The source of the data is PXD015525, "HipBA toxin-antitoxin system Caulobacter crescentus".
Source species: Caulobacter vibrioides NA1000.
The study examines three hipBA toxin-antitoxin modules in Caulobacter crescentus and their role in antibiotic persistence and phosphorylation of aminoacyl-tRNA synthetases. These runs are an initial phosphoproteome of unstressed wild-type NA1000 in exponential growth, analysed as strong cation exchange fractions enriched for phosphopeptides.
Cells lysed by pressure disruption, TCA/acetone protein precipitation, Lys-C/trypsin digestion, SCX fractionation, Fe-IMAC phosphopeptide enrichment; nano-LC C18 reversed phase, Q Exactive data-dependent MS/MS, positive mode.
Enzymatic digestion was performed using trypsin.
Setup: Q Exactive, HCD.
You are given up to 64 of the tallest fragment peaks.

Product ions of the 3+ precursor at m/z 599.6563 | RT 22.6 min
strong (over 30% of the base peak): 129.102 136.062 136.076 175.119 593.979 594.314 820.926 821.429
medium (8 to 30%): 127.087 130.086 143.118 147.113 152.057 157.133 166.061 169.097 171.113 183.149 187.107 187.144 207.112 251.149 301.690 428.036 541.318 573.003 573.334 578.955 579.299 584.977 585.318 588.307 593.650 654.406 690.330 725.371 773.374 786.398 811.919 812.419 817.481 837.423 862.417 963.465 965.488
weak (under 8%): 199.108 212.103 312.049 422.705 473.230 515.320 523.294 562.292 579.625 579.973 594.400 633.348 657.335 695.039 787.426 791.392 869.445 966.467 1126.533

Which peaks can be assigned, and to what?
y1 = 175.119 | y11(2+) = 633.348 | y14(2+) = 820.926 | b6 = 690.330 | b7 = 791.392 | b8 = 862.417 | b9 = 963.465 | b10 = 1126.533 | b14(2+) = 811.919 | y4-NH3 = 541.318 | y5-NH3 = 654.406 | y6-NH3 = 817.481 | y14-NH3(2+) = 812.419 | b7-H2O = 773.374 | b8-H2O(2+) = 422.705 | b9-H2O(2+) = 473.230 | b13-NH3(2+) = 725.371 | prec-H2O(3+) = 593.650 | prec-NH3(3+) = 593.979 | Y immonium = 136.076 | prec-NH3(3+) M+1 = 594.314 | y14(2+) M+1 = 821.429

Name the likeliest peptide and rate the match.
RNNFSATATYLLNRR, probability 0.99

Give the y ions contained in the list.
y1, y11 and y14.

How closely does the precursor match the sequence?
That is an error of +1.6 ppm, since the calculated m/z is 599.6553.

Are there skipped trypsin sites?
n = 2; after R1 and R14.

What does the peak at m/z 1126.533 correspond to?
The peak at m/z 1126.533 is the ion b10, which here means the first 10 residues (RNNFSATATY), charge 1+.